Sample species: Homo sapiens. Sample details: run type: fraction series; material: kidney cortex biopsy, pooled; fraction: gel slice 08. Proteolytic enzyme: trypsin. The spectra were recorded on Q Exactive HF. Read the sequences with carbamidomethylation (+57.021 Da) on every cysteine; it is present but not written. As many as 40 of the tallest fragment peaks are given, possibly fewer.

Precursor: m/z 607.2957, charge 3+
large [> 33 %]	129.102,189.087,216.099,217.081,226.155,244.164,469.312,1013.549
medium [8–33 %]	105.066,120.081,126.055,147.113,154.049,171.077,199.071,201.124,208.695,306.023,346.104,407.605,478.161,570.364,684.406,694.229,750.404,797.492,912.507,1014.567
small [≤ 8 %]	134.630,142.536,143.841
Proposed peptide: SESQM[Oxidation]DITDINTPKPK
How sure: 0.99
Molecular formula: C75H126N20O30S; Theoretical neutral mass: 1818.8669 Da; Mass error: -0.9 ppm; Share of listed intensity explained: 73%; Bond coverage: 10 of 15; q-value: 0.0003; Source protein: Neprilysin (MME, P08473); Position in protein: 4-19; Neutral mass: 1818.865 Da; Order taken from the database: S1-E2, S3-D6, P13-K14
Matched peaks: 129.102: y1-H2O | 147.113: y1 | 189.087: a2 | 199.071: b2-H2O | 216.099: internal SQ | 217.081: b2 | 226.155: y2-H2O | 244.164: y2 | 469.312: y4 | 478.161: internal SQM[Oxidation]D | 570.364: y5 | 684.406: y6 | 694.229: b6 | 797.492: y7 | 912.507: y8 | 1013.549: y9